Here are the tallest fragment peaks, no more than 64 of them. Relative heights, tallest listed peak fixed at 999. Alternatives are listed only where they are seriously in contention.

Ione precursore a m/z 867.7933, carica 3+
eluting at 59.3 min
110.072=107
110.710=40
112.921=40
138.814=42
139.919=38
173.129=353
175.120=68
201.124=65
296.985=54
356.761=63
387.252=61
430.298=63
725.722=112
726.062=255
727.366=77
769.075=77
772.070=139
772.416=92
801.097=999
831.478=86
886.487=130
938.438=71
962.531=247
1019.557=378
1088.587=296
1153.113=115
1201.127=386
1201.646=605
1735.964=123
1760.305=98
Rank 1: SLPEHNYVVLRYLMGFLHAVSR (confidence 90%)
Mods: none; Elemental formula: C120H185N33O30S; Error: -4.0 ppm; Share of listed intensity explained: 53%; Source protein: Rho GTPase-activating protein 8 (ARHGAP8, P85298); Protein positions: 340-361; Order not shown by the fragments: S1-L2, P3-H5, Y7-V8, V9-M14, G15-S21
Identified fragments: {"y1": 175.120, "y8": 886.487, "y14²⁺": 831.478, "y16²⁺": 962.531, "y17²⁺": 1019.557, "y20²⁺": 1201.127, "y20³⁺": 801.097, "b2": 201.124, "a2": 173.129, "imm H": 110.072}

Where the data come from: In terms of species, the sample is from Homo sapiens. Protease for the digest: trypsin. Fragmentation was carried out by HCD.